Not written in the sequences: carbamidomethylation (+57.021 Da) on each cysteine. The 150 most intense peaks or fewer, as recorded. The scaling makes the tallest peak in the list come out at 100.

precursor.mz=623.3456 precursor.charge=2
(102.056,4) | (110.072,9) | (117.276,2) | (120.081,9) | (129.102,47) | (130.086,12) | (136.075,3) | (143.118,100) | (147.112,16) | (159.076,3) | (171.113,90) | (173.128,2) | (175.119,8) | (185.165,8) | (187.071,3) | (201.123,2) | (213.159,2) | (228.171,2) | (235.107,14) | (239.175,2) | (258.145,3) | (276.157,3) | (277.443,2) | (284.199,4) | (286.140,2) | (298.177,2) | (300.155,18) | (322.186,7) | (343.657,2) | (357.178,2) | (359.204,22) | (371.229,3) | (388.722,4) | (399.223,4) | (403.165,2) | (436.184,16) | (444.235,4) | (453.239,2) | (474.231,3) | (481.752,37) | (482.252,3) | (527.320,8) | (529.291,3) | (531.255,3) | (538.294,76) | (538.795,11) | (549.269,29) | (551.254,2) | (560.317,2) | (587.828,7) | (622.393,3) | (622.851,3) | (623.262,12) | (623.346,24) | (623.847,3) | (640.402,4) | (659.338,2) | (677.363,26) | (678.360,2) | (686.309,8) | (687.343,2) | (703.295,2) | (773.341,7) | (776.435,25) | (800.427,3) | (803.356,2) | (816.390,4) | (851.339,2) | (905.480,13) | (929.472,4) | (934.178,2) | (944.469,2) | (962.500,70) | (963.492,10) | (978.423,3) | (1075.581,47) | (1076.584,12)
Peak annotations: y1 +K = 147.112, y2 +E = 276.157, y3 +C = 436.184, y4 +L = 549.269, y5 +K = 677.363, y6 +V = 776.435, y6++ = 388.722, y7 +E = 905.480, y7++ = 453.239, y8 +G = 962.500, y8++ = 481.752, y9 +L = 1075.581, y9++ = 538.294, y10++ +V = 587.828, b2 +AV = 171.113, b3 +L = 284.199, y1-H2O = 129.102, y1-NH3 = 130.086, y2-H2O = 258.145, y4-H2O = 531.255, y7-H2O++ = 444.235, y9-H2O++ = 529.291, a2 = 143.118, p++ = 623.346, int GE-CO = 159.076, int VL-CO = 185.165, int GE = 187.071, int VL = 213.159, int VK = 228.171, int GEV = 286.140, int LGE = 300.155, int VLGE = 399.223, int LCE = 403.165, imm. E = 102.056, y8++ isotope = 482.252, y9++ isotope = 538.795, p++ isotope = 623.847, y9 isotope = 1076.584
Peptide candidates:
- AVLGEVKLCEK (confidence 0.99)
Modified residues: only the fixed ones | Calculated mass: 1244.6799 Da | Intensity explained: 80% | Source protein: Elongation factor 1-gamma (EEF1G, P26641) | Residues: 202-212 | Taxon: Homo sapiens | Precursor neutral mass: 1244.677 Da | Residues whose order the peaks leave open: none

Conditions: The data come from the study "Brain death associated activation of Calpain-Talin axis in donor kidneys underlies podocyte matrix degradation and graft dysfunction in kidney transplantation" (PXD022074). Material from Homo sapiens was analysed. Conditions of this sample: run type: fraction series; material: kidney cortex biopsy, pooled; fraction: gel slice 14. Protease: trypsin. Acquired on Q Exactive HF.